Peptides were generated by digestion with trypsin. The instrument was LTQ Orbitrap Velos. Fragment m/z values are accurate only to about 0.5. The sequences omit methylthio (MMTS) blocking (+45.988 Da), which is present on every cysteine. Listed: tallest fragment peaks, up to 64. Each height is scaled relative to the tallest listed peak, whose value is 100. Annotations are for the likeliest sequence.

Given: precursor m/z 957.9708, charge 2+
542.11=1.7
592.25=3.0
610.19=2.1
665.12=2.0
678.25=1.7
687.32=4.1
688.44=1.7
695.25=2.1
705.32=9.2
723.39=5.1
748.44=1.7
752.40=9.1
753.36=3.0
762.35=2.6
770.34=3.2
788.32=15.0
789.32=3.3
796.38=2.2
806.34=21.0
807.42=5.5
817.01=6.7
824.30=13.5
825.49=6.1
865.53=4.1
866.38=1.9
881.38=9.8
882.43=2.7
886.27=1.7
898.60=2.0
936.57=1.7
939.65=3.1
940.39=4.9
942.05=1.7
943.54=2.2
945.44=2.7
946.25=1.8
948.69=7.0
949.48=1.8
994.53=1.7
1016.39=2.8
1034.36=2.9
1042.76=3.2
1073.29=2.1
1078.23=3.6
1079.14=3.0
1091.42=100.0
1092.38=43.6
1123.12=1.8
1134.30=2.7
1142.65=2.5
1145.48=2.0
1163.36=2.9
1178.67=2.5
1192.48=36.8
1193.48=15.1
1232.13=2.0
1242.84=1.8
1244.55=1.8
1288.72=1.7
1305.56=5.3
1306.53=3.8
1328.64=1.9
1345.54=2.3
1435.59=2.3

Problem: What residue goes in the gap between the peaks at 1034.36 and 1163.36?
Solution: The step is 129.00; glutamate (E) has residue mass 129.04 and matches it.

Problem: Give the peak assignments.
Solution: y6 at 665.12, y7 +S at 752.40, y8 +E at 881.38, y10 +PI at 1091.42, y11 +T at 1192.48, y12 +L at 1305.56, b5 at 610.19, b6 +L at 723.39, b7 +T at 824.30, b9 +PI at 1034.36, b10 +E at 1163.36, b13 +SAN at 1435.59, b5-H2O at 592.25, b6-H2O at 705.32, b7-H2O at 806.34, b9-H2O at 1016.39, b10-H2O at 1145.48, a6 at 695.25, a7 at 796.38, y7 13C at 753.36, b7-H2O 13C at 807.42, b7 13C at 825.49, y8 13C at 882.43, y10 13C at 1092.38, y11 13C at 1193.48, y12 13C at 1306.53

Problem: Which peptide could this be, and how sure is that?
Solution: TYTDELTPIESANSVFK (prob. 99%)

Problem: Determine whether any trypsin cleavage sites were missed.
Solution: It has none.